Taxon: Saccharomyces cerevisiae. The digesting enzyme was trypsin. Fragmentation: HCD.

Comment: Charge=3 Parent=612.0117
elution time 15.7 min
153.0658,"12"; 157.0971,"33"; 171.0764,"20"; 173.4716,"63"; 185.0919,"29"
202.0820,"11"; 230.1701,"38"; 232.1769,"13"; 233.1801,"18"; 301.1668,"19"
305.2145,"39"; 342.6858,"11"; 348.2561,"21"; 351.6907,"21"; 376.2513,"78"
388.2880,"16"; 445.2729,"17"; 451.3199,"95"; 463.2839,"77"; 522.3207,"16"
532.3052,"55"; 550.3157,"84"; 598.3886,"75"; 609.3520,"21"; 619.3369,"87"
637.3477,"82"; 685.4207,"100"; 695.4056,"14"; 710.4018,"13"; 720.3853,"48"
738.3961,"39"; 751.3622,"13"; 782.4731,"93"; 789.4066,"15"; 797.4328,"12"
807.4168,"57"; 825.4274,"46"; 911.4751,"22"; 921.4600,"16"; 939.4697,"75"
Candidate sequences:
1) (itraq8)-ASSSTSNLPSFK(itraq8) - very high, 99%
PTMs: an iTRAQ 8-plex tag on the N-terminus and an iTRAQ 8-plex tag on K12
Chemical formula: C66[13C]14H132N20[15N]2O26
Theoretical neutral mass: 1833.0094 Da
Backbone bonds with an ion: 11 of 11
Source protein: Fe-S cluster assembly protein DRE2 (DRE2, P36152)
Taxon: Saccharomyces cerevisiae
Ion assignments: int(PS-28) = 157.0971; int(PS) = 185.0919; int(SN) = 202.0820; intact tag = 305.2145; a1 = 348.2561; b1 = 376.2513; b2-18 = 445.2729; y1 = 451.3199; b2 = 463.2839; a3 = 522.3207; b3-18 = 532.3052; b3 = 550.3157; y2 = 598.3886; a4 = 609.3520; b4-18 = 619.3369; b4 = 637.3477; y3 = 685.4207; a5 = 710.4018; b5-18 = 720.3853; b5 = 738.3961; y4 = 782.4731; a6 = 797.4328; b6-18 = 807.4168; b6 = 825.4274; a7 = 911.4751; b7-18 = 921.4600; b7 = 939.4697